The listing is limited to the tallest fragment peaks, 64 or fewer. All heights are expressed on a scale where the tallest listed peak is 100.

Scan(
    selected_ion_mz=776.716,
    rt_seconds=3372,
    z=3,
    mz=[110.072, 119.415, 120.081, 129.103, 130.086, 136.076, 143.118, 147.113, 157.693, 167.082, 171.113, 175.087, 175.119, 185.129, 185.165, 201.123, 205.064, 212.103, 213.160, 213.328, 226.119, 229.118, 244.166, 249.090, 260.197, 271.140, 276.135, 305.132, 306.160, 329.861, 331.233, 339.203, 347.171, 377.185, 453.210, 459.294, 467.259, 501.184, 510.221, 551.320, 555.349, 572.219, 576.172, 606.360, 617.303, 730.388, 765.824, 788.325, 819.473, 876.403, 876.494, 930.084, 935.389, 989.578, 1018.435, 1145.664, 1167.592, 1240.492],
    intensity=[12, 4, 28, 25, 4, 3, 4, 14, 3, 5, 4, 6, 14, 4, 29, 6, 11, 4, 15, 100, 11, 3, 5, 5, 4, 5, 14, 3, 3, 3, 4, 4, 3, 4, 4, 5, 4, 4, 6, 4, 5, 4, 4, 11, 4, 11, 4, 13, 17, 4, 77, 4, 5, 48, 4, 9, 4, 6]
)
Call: IVDDC[+57.0215]GGAFTM[+15.9949]GVIGGGVFQAIK
Assignment confidence: near certain, 99%
Chemical formula: C102H162N26O32S2; Calculated mass: 2327.1290 Da; Observed mass: 2327.126 Da
Fragment matches: y1 = 147.113, y2 = 260.197, y3 = 331.233, y4 = 459.294, y5 = 606.360, y8 = 819.473, y9 = 876.494, y10 = 989.578, y12 = 1145.664, b2 = 213.160, b8 = 788.325, b9 = 935.389, b12 = 1240.492, y1-H2O = 129.103, y1-NH3 = 130.086, b10-H2O = 1018.435, a2 = 185.165, int IG-CO = 143.118, int IG = 171.113, int AI = 185.129, int M[+15.9949]G = 205.064, int TM[+15.9949] = 249.090, int GGGV = 271.140, int FQ = 276.135, int FQA = 347.171, int GAFT = 377.185, Imm-F = 120.081

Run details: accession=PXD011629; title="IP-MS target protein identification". Experimental condition: material: SDS-PAGE gel band of immunoprecipitate; treatment: immunoprecipitation with monoclonal antibody; extract: antibody pull-down, in-gel digest. Proteolytic enzyme: trypsin. Note that fragmentation was by HCD.